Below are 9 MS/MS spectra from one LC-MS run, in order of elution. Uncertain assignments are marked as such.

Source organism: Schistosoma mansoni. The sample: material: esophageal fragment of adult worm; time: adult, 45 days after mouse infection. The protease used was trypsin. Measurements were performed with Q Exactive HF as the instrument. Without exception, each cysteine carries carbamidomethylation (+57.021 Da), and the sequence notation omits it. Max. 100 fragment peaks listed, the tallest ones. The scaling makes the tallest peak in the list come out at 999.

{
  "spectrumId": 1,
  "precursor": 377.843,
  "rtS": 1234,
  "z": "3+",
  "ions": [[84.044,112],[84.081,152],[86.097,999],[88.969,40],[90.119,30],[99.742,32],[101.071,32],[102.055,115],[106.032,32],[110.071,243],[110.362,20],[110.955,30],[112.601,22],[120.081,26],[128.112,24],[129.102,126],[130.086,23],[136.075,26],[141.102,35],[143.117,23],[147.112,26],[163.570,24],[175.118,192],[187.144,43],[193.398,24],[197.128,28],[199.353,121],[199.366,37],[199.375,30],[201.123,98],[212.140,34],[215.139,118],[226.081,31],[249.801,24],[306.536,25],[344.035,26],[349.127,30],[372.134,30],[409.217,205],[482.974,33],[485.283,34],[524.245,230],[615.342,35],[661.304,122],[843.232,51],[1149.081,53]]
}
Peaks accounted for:
  175.118 y1
  409.217 y3
  524.245 y4
  661.304 y5
  215.139 a2
  84.044 immonium E-H2O
  86.097 immonium L/I
  102.055 immonium E
  110.071 immonium H
  120.081 immonium F
Likeliest peptide: LENNHDSFR
Match probability: 0.90

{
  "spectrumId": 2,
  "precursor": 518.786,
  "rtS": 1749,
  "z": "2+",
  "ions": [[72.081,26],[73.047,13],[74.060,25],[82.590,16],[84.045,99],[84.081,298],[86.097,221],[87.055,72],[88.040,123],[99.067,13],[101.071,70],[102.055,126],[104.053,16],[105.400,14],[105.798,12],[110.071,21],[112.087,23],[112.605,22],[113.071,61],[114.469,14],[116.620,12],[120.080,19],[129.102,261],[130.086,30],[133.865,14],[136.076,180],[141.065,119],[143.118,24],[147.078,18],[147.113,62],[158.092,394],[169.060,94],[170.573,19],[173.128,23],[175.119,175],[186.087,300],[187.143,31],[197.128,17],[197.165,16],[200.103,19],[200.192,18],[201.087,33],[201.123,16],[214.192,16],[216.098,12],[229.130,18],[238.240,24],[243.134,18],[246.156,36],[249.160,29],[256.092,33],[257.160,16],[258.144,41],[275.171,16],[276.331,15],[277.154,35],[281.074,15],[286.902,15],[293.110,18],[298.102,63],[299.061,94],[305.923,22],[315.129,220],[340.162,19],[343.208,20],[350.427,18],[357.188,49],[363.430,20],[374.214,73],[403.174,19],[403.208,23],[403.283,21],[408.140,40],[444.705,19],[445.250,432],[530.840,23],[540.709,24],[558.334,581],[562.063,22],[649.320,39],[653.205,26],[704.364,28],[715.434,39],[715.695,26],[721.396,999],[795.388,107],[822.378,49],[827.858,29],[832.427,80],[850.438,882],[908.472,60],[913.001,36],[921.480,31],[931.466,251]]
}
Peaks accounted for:
  147.113 y1
  275.171 y2
  795.388 y6
  908.472 y7
  649.320 b5
  129.102 y1-H2O
  130.086 y1-NH3
  257.160 y2-H2O
  258.144 y2-NH3
  214.192 a2
  84.045 immonium E-H2O
  84.081 immonium K-NH3
  86.097 immonium L/I
  88.040 immonium D
  101.071 immonium Q
  102.055 immonium E
  136.076 immonium Y
Likeliest peptide: KIDEYLQK
Match probability: 0.90
Likely also present: NAEYLAQAR [z=2] - y1 175.119, b2 186.087, y2 246.156, b3 315.129, y3 374.214, y4 445.250, y5 558.334, y6 721.396, y7 850.438, y8 921.480

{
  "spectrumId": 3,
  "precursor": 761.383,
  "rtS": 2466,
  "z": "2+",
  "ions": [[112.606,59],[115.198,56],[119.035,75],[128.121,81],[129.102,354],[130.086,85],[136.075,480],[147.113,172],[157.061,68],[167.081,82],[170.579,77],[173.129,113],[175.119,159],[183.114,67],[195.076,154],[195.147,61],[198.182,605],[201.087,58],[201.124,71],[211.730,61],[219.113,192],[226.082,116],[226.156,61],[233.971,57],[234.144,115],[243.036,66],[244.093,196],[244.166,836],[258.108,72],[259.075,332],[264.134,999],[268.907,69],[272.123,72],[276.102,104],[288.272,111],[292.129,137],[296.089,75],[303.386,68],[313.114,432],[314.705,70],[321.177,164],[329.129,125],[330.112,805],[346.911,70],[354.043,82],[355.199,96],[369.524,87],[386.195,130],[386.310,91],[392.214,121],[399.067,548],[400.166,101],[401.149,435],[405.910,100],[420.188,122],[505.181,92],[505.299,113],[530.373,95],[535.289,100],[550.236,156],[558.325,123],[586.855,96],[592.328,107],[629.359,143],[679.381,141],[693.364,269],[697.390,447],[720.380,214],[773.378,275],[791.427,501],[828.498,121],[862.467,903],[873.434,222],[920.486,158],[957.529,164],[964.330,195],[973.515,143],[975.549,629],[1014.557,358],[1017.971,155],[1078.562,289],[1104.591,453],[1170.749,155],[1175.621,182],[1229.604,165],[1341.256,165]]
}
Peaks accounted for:
  147.113 y1
  234.144 y2
  321.177 y3
  392.214 y4
  505.299 y5
  592.328 y6
  791.427 y8
  862.467 y9
  975.549 y10
  1104.591 y11
  1175.621 y12
  276.102 b2
  129.102 y1-H2O
  130.086 y1-NH3
  957.529 y10-H2O
  259.075 b2-NH3
  329.129 b3-H2O
  330.112 b3-NH3
  400.166 b4-H2O
  401.149 b4-NH3
  272.123 int AAE
Likeliest peptide: QM(ox)AAELAAQSLASSK
Match probability: 0.99

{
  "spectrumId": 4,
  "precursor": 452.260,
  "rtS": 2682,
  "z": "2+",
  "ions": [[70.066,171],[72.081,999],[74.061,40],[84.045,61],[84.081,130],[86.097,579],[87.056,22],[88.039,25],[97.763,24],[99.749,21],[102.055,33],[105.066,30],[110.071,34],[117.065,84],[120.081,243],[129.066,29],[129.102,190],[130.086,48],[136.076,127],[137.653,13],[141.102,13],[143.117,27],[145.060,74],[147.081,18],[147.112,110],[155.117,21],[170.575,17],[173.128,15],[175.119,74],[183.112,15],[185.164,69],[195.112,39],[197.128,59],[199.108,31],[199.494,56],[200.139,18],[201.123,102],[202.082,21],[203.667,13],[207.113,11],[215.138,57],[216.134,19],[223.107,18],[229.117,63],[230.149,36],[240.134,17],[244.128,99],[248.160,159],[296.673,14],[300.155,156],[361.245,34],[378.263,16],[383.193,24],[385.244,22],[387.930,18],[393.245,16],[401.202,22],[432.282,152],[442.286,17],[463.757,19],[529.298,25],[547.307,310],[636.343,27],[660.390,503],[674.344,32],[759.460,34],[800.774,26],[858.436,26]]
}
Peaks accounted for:
  147.112 y1
  248.160 y2
  361.245 y3
  432.282 y4
  547.307 y5
  660.390 y6
  759.460 y7
  145.060 b2
  244.128 b3
  129.102 y1-H2O
  130.086 y1-NH3
  230.149 y2-H2O
  529.298 y5-H2O
  117.065 a2
  216.134 a3
  197.128 int LT-H2O
  201.123 int ID-CO
  215.138 int LT
  229.117 int ID
  300.155 int IDA
  401.202 int DALT
  72.081 immonium V
  74.061 immonium T
  84.081 immonium K-NH3
  86.097 immonium L/I
  88.039 immonium D
Likeliest peptide: SGVIDALTK
Match probability: 0.99

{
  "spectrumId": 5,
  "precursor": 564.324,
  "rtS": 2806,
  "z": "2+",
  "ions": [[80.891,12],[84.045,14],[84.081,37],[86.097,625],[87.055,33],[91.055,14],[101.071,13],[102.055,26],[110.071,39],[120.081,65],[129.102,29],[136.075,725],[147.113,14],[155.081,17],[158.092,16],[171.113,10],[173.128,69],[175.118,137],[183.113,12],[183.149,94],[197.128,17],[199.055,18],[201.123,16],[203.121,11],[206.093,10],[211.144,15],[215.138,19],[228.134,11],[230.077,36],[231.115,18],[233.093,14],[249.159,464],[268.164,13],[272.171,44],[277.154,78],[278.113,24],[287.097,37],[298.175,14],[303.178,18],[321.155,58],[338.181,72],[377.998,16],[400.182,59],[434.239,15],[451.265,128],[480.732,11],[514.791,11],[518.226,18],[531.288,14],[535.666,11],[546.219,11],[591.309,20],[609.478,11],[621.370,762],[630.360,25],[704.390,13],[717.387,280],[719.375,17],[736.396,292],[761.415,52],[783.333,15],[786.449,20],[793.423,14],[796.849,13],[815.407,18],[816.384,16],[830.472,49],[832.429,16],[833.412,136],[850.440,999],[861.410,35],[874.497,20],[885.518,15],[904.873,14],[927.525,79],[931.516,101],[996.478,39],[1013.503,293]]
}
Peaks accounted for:
  175.118 y1
  591.309 y5
  704.390 y6
  761.415 y7
  874.497 y8
  931.516 y9
  514.791 y10^2+
  197.128 b2
  158.092 y1-NH3
  84.045 immonium E-H2O
  86.097 immonium L/I
  102.055 immonium E
Likeliest peptide: VPGLGLSTVER
Match probability: 0.99
Likely also present: LYNDGLIYR [z=2] - b2 277.154, y2 338.181, y3 451.265, y5 621.370, y6 736.396, y7 850.440, y8 1013.503

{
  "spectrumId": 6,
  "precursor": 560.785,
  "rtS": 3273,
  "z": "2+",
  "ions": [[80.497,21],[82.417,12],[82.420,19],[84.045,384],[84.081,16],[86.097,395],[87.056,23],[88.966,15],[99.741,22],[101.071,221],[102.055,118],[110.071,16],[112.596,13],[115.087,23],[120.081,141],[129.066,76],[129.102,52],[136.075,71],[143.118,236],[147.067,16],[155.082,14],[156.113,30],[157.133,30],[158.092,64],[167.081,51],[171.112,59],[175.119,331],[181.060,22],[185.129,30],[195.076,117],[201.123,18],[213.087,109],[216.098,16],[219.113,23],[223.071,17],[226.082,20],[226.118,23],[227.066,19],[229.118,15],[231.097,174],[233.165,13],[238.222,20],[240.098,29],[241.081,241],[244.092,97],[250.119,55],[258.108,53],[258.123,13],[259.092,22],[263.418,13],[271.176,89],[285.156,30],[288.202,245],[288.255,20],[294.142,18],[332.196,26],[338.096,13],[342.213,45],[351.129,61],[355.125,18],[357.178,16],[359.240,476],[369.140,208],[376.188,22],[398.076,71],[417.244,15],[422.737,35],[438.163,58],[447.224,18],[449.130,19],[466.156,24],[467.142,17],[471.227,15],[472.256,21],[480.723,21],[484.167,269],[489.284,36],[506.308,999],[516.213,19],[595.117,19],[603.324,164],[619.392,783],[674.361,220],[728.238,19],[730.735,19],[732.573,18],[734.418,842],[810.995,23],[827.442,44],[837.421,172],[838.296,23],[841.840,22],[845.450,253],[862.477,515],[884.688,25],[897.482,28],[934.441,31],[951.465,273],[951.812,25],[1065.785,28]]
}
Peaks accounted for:
  175.119 y1
  288.202 y2
  359.240 y3
  506.308 y4
  619.392 y5
  734.418 y6
  862.477 y7
  259.092 b2
  158.092 y1-NH3
  271.176 y2-NH3
  342.213 y3-NH3
  489.284 y4-NH3
  845.450 y7-NH3
  422.737 y7-H2O^2+
  241.081 b2-H2O
  369.140 b3-H2O
  484.167 b4-H2O
  102.055 a1
  231.097 a2
  157.133 int AL-CO
  185.129 int AL
  201.123 int DL-CO
  216.098 int QD-CO
  219.113 int FA
  229.118 int DL
  240.098 int EQ-H2O
  244.092 int QD
  258.108 int EQ
  332.196 int LFA
  357.178 int QDL
  376.188 int DLF
  447.224 int DLFA
  84.045 immonium E-H2O
  86.097 immonium L/I
  101.071 immonium Q
  120.081 immonium F
Likeliest peptide: EEQDLFALR
Match probability: 0.99
Likely also present: GINYAWELR [z=2] - b2 171.112, b3 285.156, y3 417.244, y4 603.324, y5 674.361, y6 837.421, y7 951.465

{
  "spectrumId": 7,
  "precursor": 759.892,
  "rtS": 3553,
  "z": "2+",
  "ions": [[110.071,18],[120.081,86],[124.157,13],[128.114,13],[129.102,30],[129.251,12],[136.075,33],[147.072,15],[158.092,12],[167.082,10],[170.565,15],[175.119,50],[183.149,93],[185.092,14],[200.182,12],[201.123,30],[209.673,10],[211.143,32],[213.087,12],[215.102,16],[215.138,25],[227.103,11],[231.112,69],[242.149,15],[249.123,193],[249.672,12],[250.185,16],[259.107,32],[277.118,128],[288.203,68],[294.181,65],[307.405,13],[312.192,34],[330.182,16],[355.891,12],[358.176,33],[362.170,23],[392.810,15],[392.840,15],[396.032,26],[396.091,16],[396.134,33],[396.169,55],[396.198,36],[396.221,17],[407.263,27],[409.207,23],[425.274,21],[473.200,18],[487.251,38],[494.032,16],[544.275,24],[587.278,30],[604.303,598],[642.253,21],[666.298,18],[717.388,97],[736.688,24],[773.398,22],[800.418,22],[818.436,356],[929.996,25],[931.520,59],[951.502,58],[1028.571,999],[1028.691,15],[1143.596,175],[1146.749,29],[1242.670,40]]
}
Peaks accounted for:
  175.119 y1
  604.303 y6
  717.388 y7
  818.436 y8
  931.520 y9
  1028.571 y10
  1143.596 y11
  1242.670 y12
  277.118 b2
  158.092 y1-NH3
  587.278 y6-NH3
  800.418 y8-H2O
  259.107 b2-H2O
  358.176 b3-H2O
  473.200 b4-H2O
  249.123 a2
  167.082 int PS-H2O
  183.149 int PI-CO
  185.092 int PS
  211.143 int PI
  213.087 int DP
  215.102 int VD
  215.138 int IT
  294.181 int PIT-H2O
  312.192 int PIT
  362.170 int FVD
  425.274 int PITI
  120.081 immonium F
Likeliest peptide: EFVDPITIPSSTGR
Match probability: 0.99

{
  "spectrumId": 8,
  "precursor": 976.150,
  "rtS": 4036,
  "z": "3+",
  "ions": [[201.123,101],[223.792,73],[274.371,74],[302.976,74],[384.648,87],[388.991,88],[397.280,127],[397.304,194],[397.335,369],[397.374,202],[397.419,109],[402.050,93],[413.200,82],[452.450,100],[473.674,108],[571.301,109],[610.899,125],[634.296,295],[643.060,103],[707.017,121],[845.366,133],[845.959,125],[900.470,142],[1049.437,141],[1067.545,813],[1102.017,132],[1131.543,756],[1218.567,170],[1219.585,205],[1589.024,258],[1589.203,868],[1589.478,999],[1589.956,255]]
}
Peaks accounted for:
  634.296 y5
  1131.543 y10
  1218.567 y11
  201.123 b2
  845.366 y7-NH3
  1067.545 y10-CH4SO
Likeliest peptide: SLAGPNSGLPNGSCVLAISPATLDTPM(ox)NR
Match probability: 0.60

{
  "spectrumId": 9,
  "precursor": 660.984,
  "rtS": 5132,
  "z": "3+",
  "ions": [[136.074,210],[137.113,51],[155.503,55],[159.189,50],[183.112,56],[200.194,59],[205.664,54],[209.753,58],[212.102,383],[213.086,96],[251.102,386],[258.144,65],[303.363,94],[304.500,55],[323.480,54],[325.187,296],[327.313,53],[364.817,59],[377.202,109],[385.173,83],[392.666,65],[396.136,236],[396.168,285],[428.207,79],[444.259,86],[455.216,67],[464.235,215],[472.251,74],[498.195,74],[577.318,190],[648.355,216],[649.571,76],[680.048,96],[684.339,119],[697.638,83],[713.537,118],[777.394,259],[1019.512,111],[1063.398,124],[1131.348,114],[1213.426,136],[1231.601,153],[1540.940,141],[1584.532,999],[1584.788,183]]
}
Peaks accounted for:
  377.202 y3
  464.235 y4
  577.318 y5
  648.355 y6
  777.394 y7
  1231.601 y11
  258.144 y2-H2O
  251.102 a2
  325.187 int PNL
  455.216 int PDLE
  472.251 int PNLF
  136.074 immonium Y
Likeliest peptide: DYPNLFPDLEEALSTEK
Match probability: 0.90